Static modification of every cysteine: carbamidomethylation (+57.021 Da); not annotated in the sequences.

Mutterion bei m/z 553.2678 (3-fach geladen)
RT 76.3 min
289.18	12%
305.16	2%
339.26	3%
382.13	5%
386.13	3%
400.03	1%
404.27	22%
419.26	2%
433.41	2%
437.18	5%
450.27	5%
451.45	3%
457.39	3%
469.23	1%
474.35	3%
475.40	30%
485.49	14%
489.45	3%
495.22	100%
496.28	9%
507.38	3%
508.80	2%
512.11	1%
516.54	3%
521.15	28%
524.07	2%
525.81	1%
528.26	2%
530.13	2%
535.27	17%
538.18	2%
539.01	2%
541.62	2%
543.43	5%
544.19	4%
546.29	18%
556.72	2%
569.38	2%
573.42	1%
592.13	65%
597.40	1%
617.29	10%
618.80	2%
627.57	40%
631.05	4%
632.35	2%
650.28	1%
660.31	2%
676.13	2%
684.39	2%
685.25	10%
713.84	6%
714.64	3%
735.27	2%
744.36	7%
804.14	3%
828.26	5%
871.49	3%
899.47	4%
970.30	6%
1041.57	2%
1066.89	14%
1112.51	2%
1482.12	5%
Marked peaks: b12^2 at 450.27; y4 at 475.40; b13^2 at 485.49; b14^2 at 521.15; y5-H2O at 528.26; y5 at 546.29; b15^2 at 556.72; b16^2 at 592.13; y6 at 617.29; b11 at 828.26; b12 at 899.47; b13 at 970.30; b14 at 1041.57; b15 at 1112.51
Rank 1: GGDS[+27.9949]GAAAAAAAAAAADGRK, probability 0.30; or [+27.9949]-GGDSGAAAAAAAAAAADGRK, probability 0.05
The peaks do not settle the modification site.
Precursor neutral mass: 1656.782 Da

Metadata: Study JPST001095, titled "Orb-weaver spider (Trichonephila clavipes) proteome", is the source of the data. Species of origin: Trichonephila clavipes. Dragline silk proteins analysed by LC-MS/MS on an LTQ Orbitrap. The sample: material: dragline silk. The proteins were cleaved with trypsin. Source instrument: LTQ Orbitrap. Fragment tolerance: 0.5 m/z.